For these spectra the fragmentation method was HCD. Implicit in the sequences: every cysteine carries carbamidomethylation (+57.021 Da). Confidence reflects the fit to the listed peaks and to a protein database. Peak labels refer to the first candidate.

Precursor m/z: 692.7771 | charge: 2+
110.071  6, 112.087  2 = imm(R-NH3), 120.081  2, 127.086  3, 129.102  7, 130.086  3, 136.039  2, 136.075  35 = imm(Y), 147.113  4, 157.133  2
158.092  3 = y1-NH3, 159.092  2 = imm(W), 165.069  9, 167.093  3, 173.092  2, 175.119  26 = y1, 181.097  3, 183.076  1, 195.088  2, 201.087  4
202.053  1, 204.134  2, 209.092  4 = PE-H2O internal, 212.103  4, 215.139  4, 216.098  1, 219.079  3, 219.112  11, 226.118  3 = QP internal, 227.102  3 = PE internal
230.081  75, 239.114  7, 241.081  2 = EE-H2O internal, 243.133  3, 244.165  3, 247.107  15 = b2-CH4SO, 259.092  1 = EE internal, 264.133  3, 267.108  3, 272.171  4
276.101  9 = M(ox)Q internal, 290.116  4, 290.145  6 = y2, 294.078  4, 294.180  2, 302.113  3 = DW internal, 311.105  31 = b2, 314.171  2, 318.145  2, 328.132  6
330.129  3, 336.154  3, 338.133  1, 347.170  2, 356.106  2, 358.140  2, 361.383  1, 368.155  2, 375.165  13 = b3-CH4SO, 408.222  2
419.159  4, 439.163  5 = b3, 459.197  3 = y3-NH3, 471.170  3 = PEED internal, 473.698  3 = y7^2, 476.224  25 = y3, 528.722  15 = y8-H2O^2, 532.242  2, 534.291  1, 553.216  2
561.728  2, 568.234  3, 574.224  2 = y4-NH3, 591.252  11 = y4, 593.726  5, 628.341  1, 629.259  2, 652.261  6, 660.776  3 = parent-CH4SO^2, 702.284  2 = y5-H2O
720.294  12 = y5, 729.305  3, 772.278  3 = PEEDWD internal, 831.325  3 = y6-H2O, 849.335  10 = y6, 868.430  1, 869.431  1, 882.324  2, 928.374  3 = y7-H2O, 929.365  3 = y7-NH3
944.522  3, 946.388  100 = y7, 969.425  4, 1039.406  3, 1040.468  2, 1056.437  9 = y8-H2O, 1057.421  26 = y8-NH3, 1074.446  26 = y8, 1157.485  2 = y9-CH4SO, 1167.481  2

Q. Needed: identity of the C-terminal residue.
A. That is arginine (R).

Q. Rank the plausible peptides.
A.
1. YM(ox)QPEEDWDR, 0.99

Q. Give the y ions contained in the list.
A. y1, y2, y3, y4, y5, y6, y7 and y8.

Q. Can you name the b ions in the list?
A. b2 and b3.